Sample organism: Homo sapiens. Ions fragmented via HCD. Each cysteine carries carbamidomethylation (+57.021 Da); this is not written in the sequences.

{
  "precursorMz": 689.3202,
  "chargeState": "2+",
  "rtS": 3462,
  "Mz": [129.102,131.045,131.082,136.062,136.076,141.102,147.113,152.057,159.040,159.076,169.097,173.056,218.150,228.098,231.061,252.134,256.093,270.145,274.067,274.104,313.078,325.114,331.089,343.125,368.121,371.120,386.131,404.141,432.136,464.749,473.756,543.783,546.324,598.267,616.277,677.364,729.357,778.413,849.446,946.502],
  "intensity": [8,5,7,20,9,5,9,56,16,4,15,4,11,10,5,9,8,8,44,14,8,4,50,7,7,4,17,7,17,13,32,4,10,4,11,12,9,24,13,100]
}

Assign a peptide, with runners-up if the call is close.
1) (+43.01)-DDGTPATMSQIAK	confident

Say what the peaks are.
m/z 129.10: y1-H2O
m/z 131.05: a1
m/z 131.08: internal-GT-CO
m/z 141.10: internal-PA-CO
m/z 147.11: y1
m/z 159.04: b1
m/z 159.08: internal-GT
m/z 169.10: internal-PA
m/z 173.06: internal-DG
m/z 218.15: y2
m/z 252.13: internal-TPA-H2O
m/z 256.09: internal-DGT-H2O
m/z 270.15: internal-TPA
m/z 274.07: b2
m/z 274.10: internal-DGT
m/z 313.08: b3-H2O
m/z 331.09: b3
m/z 404.14: a4
m/z 432.14: b4
m/z 464.75: y9-H2O++
m/z 473.76: y9++
m/z 543.78: y11-H2O++
m/z 546.32: y5
m/z 616.28: internal-PATMSQ
m/z 677.36: y6
m/z 778.41: y7
m/z 849.45: y8
m/z 946.50: y9

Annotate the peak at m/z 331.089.
m/z 331.089 = b3; the first 3 residues (DDG), charge 1+.

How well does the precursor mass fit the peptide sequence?
The error is +1.2 ppm, given a calculated m/z of 689.3194.